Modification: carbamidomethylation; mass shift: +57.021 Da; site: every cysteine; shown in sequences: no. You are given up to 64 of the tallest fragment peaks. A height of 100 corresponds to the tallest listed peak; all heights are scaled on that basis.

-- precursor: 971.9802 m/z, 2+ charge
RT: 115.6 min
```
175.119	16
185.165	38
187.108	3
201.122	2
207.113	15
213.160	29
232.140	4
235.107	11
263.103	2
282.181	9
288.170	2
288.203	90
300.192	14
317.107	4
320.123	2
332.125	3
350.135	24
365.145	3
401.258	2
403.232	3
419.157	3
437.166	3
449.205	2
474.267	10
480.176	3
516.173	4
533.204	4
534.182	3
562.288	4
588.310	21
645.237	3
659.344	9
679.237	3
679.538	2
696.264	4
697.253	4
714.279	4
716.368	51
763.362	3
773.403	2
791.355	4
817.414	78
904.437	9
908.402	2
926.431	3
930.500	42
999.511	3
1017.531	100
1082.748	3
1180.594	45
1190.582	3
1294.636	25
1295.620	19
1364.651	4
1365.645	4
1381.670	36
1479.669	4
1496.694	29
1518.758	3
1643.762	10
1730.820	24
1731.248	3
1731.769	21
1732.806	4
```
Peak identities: 175.119 -> y1; 185.165 -> a2; 187.108 -> int VS; 201.122 -> int SL; 207.113 -> int SF-CO; 213.160 -> b2; 235.107 -> int SF; 263.103 -> int FD; 282.181 -> b3-H2O; 288.203 -> y2; 300.192 -> b3; 317.107 -> int DSN; 332.125 -> int SFD-H2O; 350.135 -> int SFD; 365.145 -> int SNY; 403.232 -> y3; 437.166 -> int SFDS; 449.205 -> int VSFD; 474.267 -> y4; 480.176 -> int DSNY; 562.288 -> b5; 588.310 -> y5; 659.344 -> y6; 716.368 -> y7; 763.362 -> b7; 817.414 -> y8; 926.431 -> b8; 930.500 -> y9; 1017.531 -> y10; 1180.594 -> y11; 1294.636 -> y12; 1364.651 -> y13-NH3; 1365.645 -> y13-NH3 13C; 1381.670 -> y13; 1479.669 -> y14-NH3; 1496.694 -> y14; 1643.762 -> y15
Leading candidate: LVSFDSNYSLTGANADIR
Reliability: very high
Chemical formula: C84H131N23O30 | Monoisotopic mass: 1941.9432 Da | Precursor mass error: +1.4 ppm | Cleavages seen: 16 of 17 | Protein: Molybdopterin oxidoreductase (B9G79_10835, A0A1Z3N9A3) | Location: 297-314 | Precursor neutral mass: 1941.946 Da

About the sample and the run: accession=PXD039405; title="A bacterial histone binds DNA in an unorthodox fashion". Proteolysis was carried out with trypsin. MS2 fragmentation method: HCD.